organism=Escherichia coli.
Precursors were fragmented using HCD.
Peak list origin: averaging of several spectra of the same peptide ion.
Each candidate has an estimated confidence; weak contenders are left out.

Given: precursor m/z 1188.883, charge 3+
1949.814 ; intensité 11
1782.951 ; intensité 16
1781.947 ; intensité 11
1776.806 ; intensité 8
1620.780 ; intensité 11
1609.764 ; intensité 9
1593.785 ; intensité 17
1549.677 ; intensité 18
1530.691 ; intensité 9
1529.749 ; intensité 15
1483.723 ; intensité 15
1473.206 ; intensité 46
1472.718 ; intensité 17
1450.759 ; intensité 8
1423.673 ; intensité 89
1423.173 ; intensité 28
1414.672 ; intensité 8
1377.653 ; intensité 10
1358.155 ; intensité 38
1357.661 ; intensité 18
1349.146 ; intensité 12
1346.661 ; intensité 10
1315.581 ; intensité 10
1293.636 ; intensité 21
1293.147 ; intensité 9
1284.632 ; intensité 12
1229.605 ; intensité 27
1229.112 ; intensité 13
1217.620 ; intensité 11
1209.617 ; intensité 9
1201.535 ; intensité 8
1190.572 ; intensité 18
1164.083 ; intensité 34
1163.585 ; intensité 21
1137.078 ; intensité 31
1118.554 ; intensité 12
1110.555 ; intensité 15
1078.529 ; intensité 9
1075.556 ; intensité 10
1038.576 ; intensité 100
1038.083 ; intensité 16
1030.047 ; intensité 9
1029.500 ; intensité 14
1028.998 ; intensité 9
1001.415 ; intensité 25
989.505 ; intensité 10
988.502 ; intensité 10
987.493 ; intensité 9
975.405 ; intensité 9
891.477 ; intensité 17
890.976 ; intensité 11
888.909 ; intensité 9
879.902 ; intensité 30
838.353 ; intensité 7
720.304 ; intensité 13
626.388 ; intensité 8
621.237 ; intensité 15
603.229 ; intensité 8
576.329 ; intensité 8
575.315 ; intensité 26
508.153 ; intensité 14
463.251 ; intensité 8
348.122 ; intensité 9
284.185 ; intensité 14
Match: SEMC[+57.0215]LVMEQMGLVVEAHHHEVATAGQN[+0.9840]EVATR
Assignment confidence: secure
Formula: C147H238N44O51S4; Monoisotopic mass: 3563.6265 Da; Intensity explained: 53%; Bond coverage: 17 of 31; Source protein: Glutamine synthetase (glnA, P0A9C5); Location: 194-225; Taxon: Escherichia coli
Annotated peaks: 575.315 [y5], 1118.554 [y11], 1217.620 [y12 +V], 1346.661 [y13 +E], 1483.723 [y14 +H], 1620.780 [y15 +H], 1028.998 [y19^2+], 1078.529 [y20^2+ +V], 1163.585 [y22^2+ +GL], 1229.112 [y23^2+ +M], 1293.147 [y24^2+ +Q], 1357.661 [y25^2+ +E], 1423.173 [y26^2+ +M], 1472.718 [y27^2+ +V], 348.122 [b3 +SEM], 508.153 [b4 +C[+57.0215]], 621.237 [b5 +L], 720.304 [b6 +V], 1609.764 [b29^2+], 1029.500 [y10-18], 1284.632 [y24-17^2+], 1349.146 [y25-17^2+], 1414.672 [y26-17^2+], 603.229 [b5-18], 1164.083 [y22^2+ 13C], 1229.605 [y23^2+ 13C], 1293.636 [y24^2+ 13C], 1358.155 [y25^2+ 13C], 1423.673 [y26^2+ 13C], 1473.206 [y27^2+ 13C]